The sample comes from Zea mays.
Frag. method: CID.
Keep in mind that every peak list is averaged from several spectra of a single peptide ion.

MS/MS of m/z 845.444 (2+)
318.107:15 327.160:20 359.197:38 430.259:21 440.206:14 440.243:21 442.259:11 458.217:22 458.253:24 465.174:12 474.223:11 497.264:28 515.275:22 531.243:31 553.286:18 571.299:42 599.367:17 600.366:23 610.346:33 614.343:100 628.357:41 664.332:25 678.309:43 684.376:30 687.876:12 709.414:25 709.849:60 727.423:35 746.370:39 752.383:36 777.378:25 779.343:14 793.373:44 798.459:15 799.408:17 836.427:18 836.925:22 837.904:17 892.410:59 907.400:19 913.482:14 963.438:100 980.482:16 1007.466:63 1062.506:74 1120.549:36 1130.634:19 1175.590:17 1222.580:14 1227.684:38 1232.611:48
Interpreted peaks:
359.197	y3
474.223	y4
531.243	y5
678.309	y6
777.378	y7
892.410	y8
963.438	y9
1062.506	y10
1175.590	y11
1232.611	y12
752.383	y15 2+
458.253	b5
515.275	b6
628.357	b7
727.423	b8
798.459	b9
913.482	b10
327.160	b4-H2O
440.243	b5-H2O
497.264	b6-H2O
610.346	b7-H2O
709.414	b8-H2O
430.259	a5
600.366	a7
836.427	parent-H2O 2+
836.925	parent-NH3 2+
Rank 1: SVTGLGLVADVFGDPSR (99%)
Modified residues: none
Theoretical neutral mass: 1688.8733 Da
Intensity explained: 54%